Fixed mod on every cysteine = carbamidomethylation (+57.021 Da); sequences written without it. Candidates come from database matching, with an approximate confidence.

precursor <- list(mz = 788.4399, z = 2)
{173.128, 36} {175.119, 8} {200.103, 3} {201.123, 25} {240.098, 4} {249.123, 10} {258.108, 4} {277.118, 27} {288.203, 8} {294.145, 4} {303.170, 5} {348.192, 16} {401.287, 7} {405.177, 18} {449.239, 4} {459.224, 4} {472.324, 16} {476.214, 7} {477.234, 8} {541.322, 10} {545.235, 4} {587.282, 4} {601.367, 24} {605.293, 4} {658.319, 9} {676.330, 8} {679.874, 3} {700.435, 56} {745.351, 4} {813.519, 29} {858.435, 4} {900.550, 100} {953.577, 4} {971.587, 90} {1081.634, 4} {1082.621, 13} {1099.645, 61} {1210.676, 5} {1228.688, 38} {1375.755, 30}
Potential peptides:
* SIFEQASIVEALLR (very high, 99%)
Mods: none
Monoisotopic mass: 1574.8668 Da
Error: -1.0 ppm
Matched intensity: 98%
Cleavages seen: 12 of 13
Protein: Mesoderm-specific transcript homolog protein (MEST, Q5EB52)
Location: 119-132
Organism: Homo sapiens
Order taken from the database: S1-I2
Matched peaks: 175.12 y1 | 288.20 y2 | 401.29 y3 | 472.32 y4 | 601.37 y5 | 700.44 y6 | 813.52 y7 | 900.55 y8 | 971.59 y9 | 1099.65 y10 | 1228.69 y11 | 1375.76 y12 | 201.12 b2 | 348.19 b3 | 477.23 b4 | 605.29 b5 | 676.33 b6 | 953.58 y9-H2O | 1081.63 y10-H2O | 1082.62 y10-NH3 | 541.32 y10-H2O++ | 1210.68 y11-H2O | 679.87 y12-NH3++ | 459.22 b4-H2O | 587.28 b5-H2O | 658.32 b6-H2O | 745.35 b7-H2O | 858.44 b8-H2O | 173.13 a2 | 449.24 a4 | 200.10 int. QA | 240.10 int. EQ-H2O | 249.12 int. FE-CO | 258.11 int. EQ | 277.12 int. FE | 405.18 int. FEQ | 476.21 int. FEQA

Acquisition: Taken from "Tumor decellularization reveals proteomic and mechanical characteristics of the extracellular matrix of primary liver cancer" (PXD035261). Organism: Homo sapiens. Digest: trypsin. Fragmentation was carried out by HCD, with Orbitrap Fusion Lumos as the instrument.